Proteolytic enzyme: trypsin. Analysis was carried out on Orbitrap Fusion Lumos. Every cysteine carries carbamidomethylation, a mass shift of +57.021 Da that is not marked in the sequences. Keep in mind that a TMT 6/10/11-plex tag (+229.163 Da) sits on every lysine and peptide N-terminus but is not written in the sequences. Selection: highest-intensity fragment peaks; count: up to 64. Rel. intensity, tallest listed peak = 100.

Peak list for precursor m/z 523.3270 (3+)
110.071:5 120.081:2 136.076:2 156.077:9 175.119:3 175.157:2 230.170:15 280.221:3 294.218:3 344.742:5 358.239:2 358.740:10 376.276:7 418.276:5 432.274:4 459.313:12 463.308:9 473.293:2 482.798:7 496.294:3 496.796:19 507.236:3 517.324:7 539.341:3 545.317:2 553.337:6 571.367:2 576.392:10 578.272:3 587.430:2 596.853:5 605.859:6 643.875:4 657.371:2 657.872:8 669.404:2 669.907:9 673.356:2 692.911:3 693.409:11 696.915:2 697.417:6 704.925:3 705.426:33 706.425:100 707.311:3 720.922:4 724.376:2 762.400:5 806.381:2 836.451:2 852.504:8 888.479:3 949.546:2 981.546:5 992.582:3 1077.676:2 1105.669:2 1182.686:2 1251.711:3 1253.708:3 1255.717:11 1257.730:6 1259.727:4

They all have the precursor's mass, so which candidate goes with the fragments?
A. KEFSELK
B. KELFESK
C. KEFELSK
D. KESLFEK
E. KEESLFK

Chosen: C (KEFELSK).

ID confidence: 99%
Annotation: 120.081 immonium F; 230.170 intact tag; 294.218 b1^2+; 358.740 b2^2+; 376.276 y1; 432.274 b3^2+; 463.308 y2; 496.796 b4^2+; 517.324 parent-18^3+; 553.337 b5^2+; 576.392 y3; 587.430 b1; 596.853 b6^2+; 852.504 y5; 981.546 y6; 992.582 b4; 1077.676 a5; 1105.669 b5